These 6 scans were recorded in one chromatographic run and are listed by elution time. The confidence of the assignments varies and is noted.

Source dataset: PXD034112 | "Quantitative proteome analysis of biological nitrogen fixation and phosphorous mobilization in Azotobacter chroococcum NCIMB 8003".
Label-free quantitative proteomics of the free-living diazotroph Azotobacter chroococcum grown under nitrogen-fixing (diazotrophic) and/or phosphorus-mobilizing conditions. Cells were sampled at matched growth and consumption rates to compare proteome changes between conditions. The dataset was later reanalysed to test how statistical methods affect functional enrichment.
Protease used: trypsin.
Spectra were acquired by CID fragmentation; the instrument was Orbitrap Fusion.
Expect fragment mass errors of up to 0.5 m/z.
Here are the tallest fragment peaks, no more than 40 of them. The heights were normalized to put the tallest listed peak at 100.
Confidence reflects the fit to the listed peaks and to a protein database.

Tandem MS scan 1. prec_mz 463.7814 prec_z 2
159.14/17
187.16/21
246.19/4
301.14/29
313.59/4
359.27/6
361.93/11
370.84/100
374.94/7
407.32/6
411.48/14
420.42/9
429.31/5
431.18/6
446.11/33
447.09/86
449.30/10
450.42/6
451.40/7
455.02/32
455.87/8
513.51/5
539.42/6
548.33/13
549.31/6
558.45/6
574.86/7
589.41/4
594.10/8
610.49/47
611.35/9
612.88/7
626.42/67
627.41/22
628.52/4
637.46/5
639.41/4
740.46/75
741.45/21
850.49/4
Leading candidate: SVNPGLIAR (99%)
PTMs: none
Order not fixed by the main ion series: P4-L6, A8-R9
Marked peaks:
* 159.14 = a(2)
* 187.16 = b(2)
* 246.19 = y(2)
* 301.14 = b(3)
* 359.27 = y(3)
* 370.84 = y(7)++
* 420.42 = y(8)++
* 455.02 = prec-H2O++
* 626.42 = y(6)
* 627.41 = y(6) isotope
* 740.46 = y(7)
* 741.45 = y(7) isotope

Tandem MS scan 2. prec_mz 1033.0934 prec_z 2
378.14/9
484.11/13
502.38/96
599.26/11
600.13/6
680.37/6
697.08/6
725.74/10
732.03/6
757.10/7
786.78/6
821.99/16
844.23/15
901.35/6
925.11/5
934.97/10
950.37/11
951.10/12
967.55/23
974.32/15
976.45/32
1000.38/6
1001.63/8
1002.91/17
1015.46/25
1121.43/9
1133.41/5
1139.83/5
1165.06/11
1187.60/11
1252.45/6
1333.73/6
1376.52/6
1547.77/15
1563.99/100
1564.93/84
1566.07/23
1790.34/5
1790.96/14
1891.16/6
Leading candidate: ARGVNKVILIGNVGGDPETR (90%)
PTMs: none
Order not fixed by the main ion series: A1-V7, G11-D16, P17-E18
Marked peaks:
* 502.38 = y(4)
* 599.26 = y(5)-H2O
* 600.13 = y(5)-H2O isotope
* 725.74 = b(7)
* 1001.63 = y(10)
* 1563.99 = b(16)
* 1564.93 = b(16) isotope
* 1790.34 = b(18)
* 1891.16 = b(19)

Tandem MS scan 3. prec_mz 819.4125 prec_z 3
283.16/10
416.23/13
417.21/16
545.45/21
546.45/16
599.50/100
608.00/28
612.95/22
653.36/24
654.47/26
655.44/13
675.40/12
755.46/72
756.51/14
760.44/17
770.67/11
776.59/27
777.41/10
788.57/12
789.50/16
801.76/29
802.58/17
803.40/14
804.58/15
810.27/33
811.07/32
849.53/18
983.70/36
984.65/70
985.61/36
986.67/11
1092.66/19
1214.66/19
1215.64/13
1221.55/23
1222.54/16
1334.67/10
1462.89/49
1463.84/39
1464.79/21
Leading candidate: ESASSQAVAPAATAPAATAQADEAAAK (60%) or none of these (40%)
Marked peaks:
* 416.23 = b(9)++
* 608.00 = y(13)++
* 612.95 = b(14)-H2O++
* 675.40 = y(7)
* 760.44 = b(8)
* 804.58 = y(18)-H2O++
* 984.65 = b(22)++
* 1214.66 = y(13)
* 1215.64 = y(13) isotope

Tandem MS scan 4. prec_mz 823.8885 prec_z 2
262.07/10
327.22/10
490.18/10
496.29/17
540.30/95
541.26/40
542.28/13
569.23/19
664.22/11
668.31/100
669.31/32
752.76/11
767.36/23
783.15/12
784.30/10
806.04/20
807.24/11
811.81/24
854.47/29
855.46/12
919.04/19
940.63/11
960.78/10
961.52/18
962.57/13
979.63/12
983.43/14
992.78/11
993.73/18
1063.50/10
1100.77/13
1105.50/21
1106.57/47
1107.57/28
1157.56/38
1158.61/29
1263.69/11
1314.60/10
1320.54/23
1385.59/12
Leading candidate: AAIAYC(+57.02)ESIGDYASR (99%)
PTMs: carbamidomethylation on C6
Order not fixed by the main ion series: I3-A4, C6-I9, G10-D11, S14-R15
Marked peaks:
* 262.07 = y(2)
* 327.22 = b(4)
* 490.18 = b(5) or y(9)-H2O++
* 496.29 = y(4)
* 668.31 = y(6)
* 669.31 = y(6) isotope
* 752.76 = y(13)++
* 961.52 = b(9)-H2O
* 962.57 = b(9)-H2O isotope
* 1157.56 = y(10)
* 1158.61 = y(10) isotope
* 1314.60 = b(12)
* 1320.54 = y(11)
* 1385.59 = b(13)

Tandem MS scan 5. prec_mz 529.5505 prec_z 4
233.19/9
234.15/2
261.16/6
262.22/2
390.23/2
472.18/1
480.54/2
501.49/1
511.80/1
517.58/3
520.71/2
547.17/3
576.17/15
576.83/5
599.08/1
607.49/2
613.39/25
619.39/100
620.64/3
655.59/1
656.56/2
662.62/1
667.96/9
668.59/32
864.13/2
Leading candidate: IFESAEELYKLQFKTLR (99%)
PTMs: none
Order not fixed by the main ion series: A5-E6, E7-R17
Marked peaks:
* 233.19 = a(2)
* 261.16 = b(2)
* 480.54 = y(11)+++
* 547.17 = y(13)+++
* 576.17 = y(14)+++
* 613.39 = y(15)-H2O+++ or y(15)-NH3+++
* 619.39 = y(15)+++
* 667.96 = y(16)+++

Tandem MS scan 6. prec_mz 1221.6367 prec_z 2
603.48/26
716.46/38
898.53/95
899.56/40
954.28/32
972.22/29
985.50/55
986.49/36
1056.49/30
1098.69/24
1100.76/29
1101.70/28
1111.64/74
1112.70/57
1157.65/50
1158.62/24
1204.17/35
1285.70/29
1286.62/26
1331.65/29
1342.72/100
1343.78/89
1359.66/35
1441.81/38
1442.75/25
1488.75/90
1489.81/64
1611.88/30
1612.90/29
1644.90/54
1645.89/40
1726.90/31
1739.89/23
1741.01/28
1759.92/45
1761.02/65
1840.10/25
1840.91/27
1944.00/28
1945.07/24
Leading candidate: GC(+57.02)DASLVQGLVGQTASPALLEEAR (90%) or NGDIVAIDGVEM(+15.99)TPAQVLTQLNK (5%)
Different peptides fit this precursor.
PTMs: carbamidomethylation on C2
Order not fixed by the main ion series: G1-V7, G9-L10, P17-R24
Marked peaks (top candidate):
* 898.53 = y(8)
* 899.56 = y(8) isotope
* 985.50 = y(9)
* 986.49 = y(9) isotope
* 1056.49 = y(10)
* 1100.76 = b(11)
* 1157.65 = y(11)
* 1158.62 = y(11) isotope
* 1285.70 = y(12)
* 1286.62 = y(12) isotope
* 1342.72 = y(13)
* 1343.78 = y(13) isotope
* 1441.81 = y(14)
* 1442.75 = y(14) isotope
* 1611.88 = y(16)
* 1612.90 = y(16) isotope
* 1739.89 = y(17)
* 1741.01 = y(17) isotope